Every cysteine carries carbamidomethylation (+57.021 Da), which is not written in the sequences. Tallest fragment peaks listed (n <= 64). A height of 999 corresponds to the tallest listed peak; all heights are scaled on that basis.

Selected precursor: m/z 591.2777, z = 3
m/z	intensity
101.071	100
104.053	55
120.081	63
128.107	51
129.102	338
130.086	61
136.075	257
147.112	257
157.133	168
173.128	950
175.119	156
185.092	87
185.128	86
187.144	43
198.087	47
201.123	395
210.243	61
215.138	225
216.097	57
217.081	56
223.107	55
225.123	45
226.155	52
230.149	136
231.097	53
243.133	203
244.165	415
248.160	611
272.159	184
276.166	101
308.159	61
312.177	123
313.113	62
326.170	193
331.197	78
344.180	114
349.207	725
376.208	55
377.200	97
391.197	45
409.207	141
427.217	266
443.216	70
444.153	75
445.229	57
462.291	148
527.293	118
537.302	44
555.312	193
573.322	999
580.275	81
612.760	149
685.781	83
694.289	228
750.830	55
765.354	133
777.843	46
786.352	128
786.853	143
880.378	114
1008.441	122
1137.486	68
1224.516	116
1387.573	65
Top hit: TVAIYSEQDANHMHR
Conf.: 99%
Theoretical neutral mass: 1770.8108 Da; Intensity explained: 40%; Bonds covered: 12 of 14; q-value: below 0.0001; Observed mass: 1770.811 Da; Stretches of unproven order: T1-V2, A10-N11
Matched peaks: 101.071 -> Imm-Q, 104.053 -> Imm-M, 136.075 -> Imm-Y, 173.128 -> a2, 175.119 -> y1, 201.123 -> b2, 244.165 -> a3, 272.159 -> b3, 312.177 -> y2, 443.216 -> y3, 580.275 -> y4, 612.760 -> y10 2+, 685.781 -> y11-NH3 2+, 694.289 -> y11 2+, 750.830 -> y12 2+, 765.354 -> y6, 777.843 -> y13-NH3 2+, 786.352 -> y13 2+, 786.853 -> y13 2+ isotope, 880.378 -> y7, 1008.441 -> y8, 1137.486 -> y9, 1224.516 -> y10, 1387.573 -> y11

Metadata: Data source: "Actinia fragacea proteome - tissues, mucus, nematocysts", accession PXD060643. Organism: Actinia fragacea. Sample details: material: nematocysts; extract: SDT buffer protein extract, trypsin digest. The peptides result from digestion with trypsin. The mass spectrometer was Q Exactive HF.